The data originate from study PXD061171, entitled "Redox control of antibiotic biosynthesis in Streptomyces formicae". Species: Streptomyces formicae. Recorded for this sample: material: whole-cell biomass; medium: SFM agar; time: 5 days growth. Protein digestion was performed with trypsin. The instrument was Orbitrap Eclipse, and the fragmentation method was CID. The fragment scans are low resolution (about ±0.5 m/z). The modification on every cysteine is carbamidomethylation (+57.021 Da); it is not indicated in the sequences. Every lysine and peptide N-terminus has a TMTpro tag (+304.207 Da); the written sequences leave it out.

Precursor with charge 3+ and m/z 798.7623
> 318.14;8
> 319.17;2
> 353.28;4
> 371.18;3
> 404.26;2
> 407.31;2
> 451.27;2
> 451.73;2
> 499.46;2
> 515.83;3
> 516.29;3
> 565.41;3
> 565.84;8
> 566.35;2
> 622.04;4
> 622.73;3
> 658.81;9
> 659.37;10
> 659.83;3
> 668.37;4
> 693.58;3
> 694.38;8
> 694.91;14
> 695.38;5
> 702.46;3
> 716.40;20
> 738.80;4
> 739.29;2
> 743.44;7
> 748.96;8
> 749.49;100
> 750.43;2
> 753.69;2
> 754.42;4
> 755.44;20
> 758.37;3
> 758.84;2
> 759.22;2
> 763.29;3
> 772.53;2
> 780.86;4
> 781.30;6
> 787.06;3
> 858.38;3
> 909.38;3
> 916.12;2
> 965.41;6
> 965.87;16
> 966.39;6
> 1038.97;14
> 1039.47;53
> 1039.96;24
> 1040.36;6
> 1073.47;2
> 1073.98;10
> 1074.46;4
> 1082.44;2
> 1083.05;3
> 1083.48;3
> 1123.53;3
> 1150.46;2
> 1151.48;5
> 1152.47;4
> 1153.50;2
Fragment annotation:
318.14	y3 +SVL
404.26	b1 +V
702.46	b4 +LGQ
565.84	b8(2+)
658.81	b10(2+) +DA
694.38	b11(2+) +A
965.87	b16(2+)
1039.47	b17(2+) +F
749.49	b12-H2O(2+)
1073.98	b18-H2O(2+) or b18-NH3(2+)
Candidate: VLGQVTLDDAAQADDLFSVL (confidence 60%) or another sequence or form (confidence 40%)